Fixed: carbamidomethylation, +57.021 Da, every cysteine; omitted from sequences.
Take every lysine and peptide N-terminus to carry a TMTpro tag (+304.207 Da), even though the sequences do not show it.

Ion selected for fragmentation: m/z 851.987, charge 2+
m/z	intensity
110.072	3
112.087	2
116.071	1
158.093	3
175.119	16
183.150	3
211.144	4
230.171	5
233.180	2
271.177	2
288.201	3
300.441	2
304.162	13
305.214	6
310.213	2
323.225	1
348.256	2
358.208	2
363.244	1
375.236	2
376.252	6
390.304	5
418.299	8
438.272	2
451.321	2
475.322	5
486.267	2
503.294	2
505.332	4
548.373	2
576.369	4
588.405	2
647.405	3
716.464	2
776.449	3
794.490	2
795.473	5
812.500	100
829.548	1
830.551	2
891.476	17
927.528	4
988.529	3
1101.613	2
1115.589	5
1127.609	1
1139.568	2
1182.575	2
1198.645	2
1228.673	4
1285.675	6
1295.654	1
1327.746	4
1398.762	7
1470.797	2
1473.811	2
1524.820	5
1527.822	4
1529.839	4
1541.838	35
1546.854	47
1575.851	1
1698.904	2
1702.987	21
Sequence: LSAAEDPLVQSLR (99%)
Modified residues: only the fixed ones
Molecular formula: C68[13C]7H128N18[15N]2O24
Monoisotopic mass: 1701.9586 Da
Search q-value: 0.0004
Order taken from the database: none
Annotated peaks: 175.119 (y_1) | 288.201 (y_2) | 375.236 (y_3) | 503.294 (y_4) | 812.500 (y_7) | 927.528 (y_8) | 1127.609 (y_10) | 1198.645 (y_11) | 1285.675 (y_12) | 418.299 (b_1) | 505.332 (b_2) | 576.369 (b_3) | 647.405 (b_4) | 776.449 (b_5) | 891.476 (b_6) | 988.529 (b_7) | 1101.613 (b_8) | 158.093 (y_1-NH3) | 271.177 (y_2-NH3) | 358.208 (y_3-NH3) | 486.267 (y_4-NH3) | 794.490 (y_7-H2O) | 795.473 (y_7-NH3) | 390.304 (a_1) | 548.373 (a_3) | 183.150 (internal-PL-CO) | 211.144 (internal-PL) | 310.213 (internal-PLV) | 438.272 (internal-PLVQ) | 112.087 (imm. R-NH3) | 305.214 (intact tag)

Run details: Species sampled: Homo sapiens. The digesting enzyme was trypsin. Instrument of acquisition: Q Exactive HF-X. Multiply charged fragments may be listed at their singly charged m/z, since the data were charge-deconvoluted.